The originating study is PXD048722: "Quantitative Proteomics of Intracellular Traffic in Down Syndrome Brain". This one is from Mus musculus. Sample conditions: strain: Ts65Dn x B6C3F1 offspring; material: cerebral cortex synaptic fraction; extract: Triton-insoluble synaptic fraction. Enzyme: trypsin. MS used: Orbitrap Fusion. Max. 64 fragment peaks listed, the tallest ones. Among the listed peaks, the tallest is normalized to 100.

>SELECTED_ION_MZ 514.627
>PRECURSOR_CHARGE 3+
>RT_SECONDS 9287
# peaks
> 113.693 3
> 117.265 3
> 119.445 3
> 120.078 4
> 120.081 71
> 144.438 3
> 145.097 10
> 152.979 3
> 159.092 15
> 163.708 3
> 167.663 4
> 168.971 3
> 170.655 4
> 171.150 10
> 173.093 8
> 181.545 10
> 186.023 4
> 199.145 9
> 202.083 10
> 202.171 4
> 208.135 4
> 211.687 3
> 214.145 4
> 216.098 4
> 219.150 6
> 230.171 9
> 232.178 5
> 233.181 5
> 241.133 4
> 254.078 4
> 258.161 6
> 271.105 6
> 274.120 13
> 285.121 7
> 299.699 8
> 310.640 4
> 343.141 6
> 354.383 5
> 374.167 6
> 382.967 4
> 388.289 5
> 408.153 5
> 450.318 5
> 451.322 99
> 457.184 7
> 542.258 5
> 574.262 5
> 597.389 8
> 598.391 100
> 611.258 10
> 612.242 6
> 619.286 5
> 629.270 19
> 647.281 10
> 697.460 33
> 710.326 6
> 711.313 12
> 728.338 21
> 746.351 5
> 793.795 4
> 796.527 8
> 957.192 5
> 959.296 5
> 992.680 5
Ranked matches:
1. ATNSSWVVVFK(tmtpro) - 99%
PTMs: a TMTpro tag on K11; Formula: C66[13C]7H113N15[15N]2O19; Monoisotopic mass: 1540.8574 Da; Share of listed intensity explained: 67%; Backbone bonds with an ion: 7 of 10; From protein: Clathrin coat assembly protein AP180 (Snap91, Q61548); Protein's organism: Mus musculus; Measured neutral mass: 1540.859 Da
Assigned peaks: 120.081 is Imm-F, 145.097 is a2, 159.092 is Imm-W, 171.150 is internal VV-CO, 173.093 is b2, 199.145 is internal VV, 202.083 is internal NS, 216.098 is internal TN, 274.120 is internal SW, 299.699 is y2++, 374.167 is b4, 451.322 is y1, 598.391 is y2, 619.286 is a6, 629.270 is b6-H2O, 647.281 is b6, 697.460 is y3, 728.338 is b7-H2O, 746.351 is b7, 796.527 is y4